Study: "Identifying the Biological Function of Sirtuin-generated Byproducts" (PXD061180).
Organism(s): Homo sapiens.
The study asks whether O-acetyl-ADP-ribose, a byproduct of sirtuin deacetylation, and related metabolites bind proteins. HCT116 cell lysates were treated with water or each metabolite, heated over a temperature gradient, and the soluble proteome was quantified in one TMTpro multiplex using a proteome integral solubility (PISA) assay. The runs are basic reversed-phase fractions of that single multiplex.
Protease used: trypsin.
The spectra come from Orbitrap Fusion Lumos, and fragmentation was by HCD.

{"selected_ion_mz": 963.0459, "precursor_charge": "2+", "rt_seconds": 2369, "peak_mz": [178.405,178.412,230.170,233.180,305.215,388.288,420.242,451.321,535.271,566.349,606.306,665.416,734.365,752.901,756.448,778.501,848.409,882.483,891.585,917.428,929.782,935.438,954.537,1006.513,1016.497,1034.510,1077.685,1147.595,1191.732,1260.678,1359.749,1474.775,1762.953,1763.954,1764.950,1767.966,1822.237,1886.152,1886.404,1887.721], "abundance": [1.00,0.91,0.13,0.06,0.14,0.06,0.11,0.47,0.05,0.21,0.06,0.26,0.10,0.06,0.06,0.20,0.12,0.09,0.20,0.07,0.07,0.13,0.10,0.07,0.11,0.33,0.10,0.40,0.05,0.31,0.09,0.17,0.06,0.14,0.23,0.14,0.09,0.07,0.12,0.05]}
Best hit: [+304.2071]-DS[+27.9949]AQNSVIIVDK[+304.2071] (0.90)
PTMs: a TMTpro tag on the N-terminus, formylation on S2 and a TMTpro tag on K12 | Monoisotopic mass: 1924.0763 Da | Bonds covered: 11 of 11 | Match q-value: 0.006 | Protein match: Transferrin receptor protein 1 (TFRC, P02786) | Position in protein: 194-205 | Species: Homo sapiens | Precursor neutral mass: 1924.077 Da
Marked peaks: 451.321 (y1 +K[+304.2071]), 566.349 (y2 +D), 665.416 (y3 +V), 778.501 (y4 +I), 891.585 (y5 +I), 1077.685 (y7 +SV), 1191.732 (y8 +N), 420.242 (b1 +[+304.2071]-D), 535.271 (b2 +S[+27.9949]), 606.306 (b3 +A), 734.365 (b4 +Q), 848.409 (b5 +N), 935.438 (b6 +S), 1034.510 (b7 +V), 1147.595 (b8 +I), 1260.678 (b9 +I), 1359.749 (b10 +V), 1474.775 (b11 +D), 917.428 (b6-18), 1016.497 (b7-18), 1006.513 (a7), 954.537 (precursor-17^2+), 305.215 (cleaved tag)